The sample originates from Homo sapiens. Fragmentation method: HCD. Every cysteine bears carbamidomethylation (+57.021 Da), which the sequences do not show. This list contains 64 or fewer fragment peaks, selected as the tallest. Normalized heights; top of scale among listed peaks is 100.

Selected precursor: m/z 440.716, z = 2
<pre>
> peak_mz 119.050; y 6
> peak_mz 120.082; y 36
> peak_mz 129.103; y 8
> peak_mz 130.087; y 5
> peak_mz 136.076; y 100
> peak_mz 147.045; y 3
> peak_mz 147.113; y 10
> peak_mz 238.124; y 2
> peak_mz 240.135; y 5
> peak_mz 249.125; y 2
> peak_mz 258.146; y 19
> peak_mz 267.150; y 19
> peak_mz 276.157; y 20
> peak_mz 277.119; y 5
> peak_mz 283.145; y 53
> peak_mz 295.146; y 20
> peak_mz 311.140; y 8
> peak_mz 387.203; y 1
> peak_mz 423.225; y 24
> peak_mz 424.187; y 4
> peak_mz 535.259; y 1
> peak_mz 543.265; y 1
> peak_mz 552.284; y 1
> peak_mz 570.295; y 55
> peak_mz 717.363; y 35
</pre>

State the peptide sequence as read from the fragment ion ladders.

The precursor ion (m/z 440.716, charge 2+) has a neutral mass of 879.417 Da.

y ladder (C-terminus first), start = water + proton (19.018):
y1 147.113: +128.095 = K
y2 276.157: +129.044 = E
y3 423.225: +147.068 = F
y4 570.295: +147.070 = F
y5 717.363: +147.068 = F
From the last y ion to the intact peptide (MH+): 163.06 = Y

The peptide matched here is YFFFEK; its mass is calculated as 879.417 Da.

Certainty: confident
Peak identities: 147.11 is y1, 276.16 is y2, 423.23 is y3, 570.30 is y4, 717.36 is y5, 311.14 is b2, 129.10 is y1-H2O, 130.09 is y1-NH3, 258.15 is y2-H2O, 552.28 is y4-H2O, 283.15 is a2, 249.13 is int(FE-CO), 267.15 is int(FF-CO), 277.12 is int(FE), 295.15 is int(FF), 424.19 is int(FFE), 120.08 is imm F, 136.08 is imm Y